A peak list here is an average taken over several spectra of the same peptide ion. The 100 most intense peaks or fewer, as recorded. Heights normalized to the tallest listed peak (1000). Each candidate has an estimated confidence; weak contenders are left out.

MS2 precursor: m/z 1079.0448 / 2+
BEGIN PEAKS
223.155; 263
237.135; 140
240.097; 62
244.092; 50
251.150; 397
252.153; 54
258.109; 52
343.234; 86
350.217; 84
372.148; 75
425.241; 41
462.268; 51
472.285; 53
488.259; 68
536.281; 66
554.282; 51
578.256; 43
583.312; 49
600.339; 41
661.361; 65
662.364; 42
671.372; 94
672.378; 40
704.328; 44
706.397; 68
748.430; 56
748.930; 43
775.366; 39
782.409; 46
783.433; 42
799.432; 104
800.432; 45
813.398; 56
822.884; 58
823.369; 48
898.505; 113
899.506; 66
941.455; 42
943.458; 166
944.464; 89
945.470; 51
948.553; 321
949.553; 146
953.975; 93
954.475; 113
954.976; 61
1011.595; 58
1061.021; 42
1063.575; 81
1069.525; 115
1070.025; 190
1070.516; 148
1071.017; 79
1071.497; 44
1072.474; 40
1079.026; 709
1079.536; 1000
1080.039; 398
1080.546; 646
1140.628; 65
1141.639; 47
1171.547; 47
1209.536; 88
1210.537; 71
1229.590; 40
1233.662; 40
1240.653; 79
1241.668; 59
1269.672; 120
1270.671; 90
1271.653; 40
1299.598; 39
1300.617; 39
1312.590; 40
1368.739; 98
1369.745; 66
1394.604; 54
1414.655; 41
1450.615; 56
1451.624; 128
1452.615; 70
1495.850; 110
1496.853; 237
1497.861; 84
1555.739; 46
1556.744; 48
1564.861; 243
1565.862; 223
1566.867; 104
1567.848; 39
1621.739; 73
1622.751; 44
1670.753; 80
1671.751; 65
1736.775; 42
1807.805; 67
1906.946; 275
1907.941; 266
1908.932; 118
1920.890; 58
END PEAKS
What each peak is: y4 = 462.27, y8 = 948.55, y9 = 1063.58, y17 = 1906.95, y17(2+) = 953.98, b2 = 251.15, b5 = 578.26, b11 = 1209.54, b13-H2O = 1451.62, a2 = 223.16, precursor-H2O(2+) = 1070.03, b2 13C = 252.15, y8 13C = 949.55, y17(2+) 13C = 954.48, y17(2+) 13C2 = 954.98, precursor-H2O(2+) 13C = 1070.52, precursor-H2O(2+) 13C2 = 1071.02, b11 13C = 1210.54, b13-H2O 13C = 1452.62, y17 13C = 1907.94, y17 13C2 = 1908.93
Putative peptide: HLPDDQSSTIDPYLITSVR (confidence 90%)
Theoretical neutral mass: 2156.0750 Da; Explained intensity: 28%; Cleavages seen: 5 of 18; Order not shown by the fragments: H1-L2, P3-D5, Q6-I10, P12-I15, T16-R19

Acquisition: The sample material stems from Escherichia coli. The spectra were recorded with HCD fragmentation.